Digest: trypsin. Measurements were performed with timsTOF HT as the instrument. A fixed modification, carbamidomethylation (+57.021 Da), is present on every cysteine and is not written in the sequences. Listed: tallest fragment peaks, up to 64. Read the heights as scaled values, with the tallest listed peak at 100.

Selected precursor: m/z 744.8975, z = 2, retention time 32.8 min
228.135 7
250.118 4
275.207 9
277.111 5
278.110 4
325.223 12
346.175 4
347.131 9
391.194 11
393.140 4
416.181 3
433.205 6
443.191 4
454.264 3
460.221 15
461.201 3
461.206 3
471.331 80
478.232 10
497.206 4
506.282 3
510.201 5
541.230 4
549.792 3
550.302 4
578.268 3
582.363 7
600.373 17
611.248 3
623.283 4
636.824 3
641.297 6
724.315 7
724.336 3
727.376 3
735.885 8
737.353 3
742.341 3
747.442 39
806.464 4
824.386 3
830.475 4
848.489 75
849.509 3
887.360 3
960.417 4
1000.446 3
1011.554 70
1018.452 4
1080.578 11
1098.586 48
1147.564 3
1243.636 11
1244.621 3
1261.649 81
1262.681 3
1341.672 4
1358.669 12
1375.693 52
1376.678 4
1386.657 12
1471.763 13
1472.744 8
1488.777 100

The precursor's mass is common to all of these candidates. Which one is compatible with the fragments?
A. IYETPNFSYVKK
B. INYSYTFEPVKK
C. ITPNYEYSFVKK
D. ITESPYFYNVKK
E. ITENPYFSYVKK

Best fit: B
Matched fragment ions of the b and y series: 2 for A, 17 for B, 2 for C, 2 for D and 2 for E.

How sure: almost certain
Matched peaks: 275.207 = y2 | 471.331 = y4 | 600.373 = y5 | 747.442 = y6 | 848.489 = y7 | 1011.554 = y8 | 506.282 = y8^2 | 1098.586 = y9 | 549.792 = y9^2 | 1261.649 = y10 | 1375.693 = y11 | 228.135 = b2 | 391.194 = b3 | 478.232 = b4 | 641.297 = b5 | 742.341 = b6 | 1018.452 = b8 | 582.363 = y5-H2O | 830.475 = y7-H2O | 1080.578 = y9-H2O | 1243.636 = y10-H2O | 1244.621 = y10-NH3 | 1358.669 = y11-NH3 | 460.221 = b4-H2O | 461.201 = b4-NH3 | 623.283 = b5-H2O | 724.336 = b6-H2O | 1000.446 = b8-H2O | 735.885 = parent-H2O^2 | 1488.777 = parent | 325.223 = internal-PVK | 454.264 = internal-EPVK | 541.230 = internal-YTFE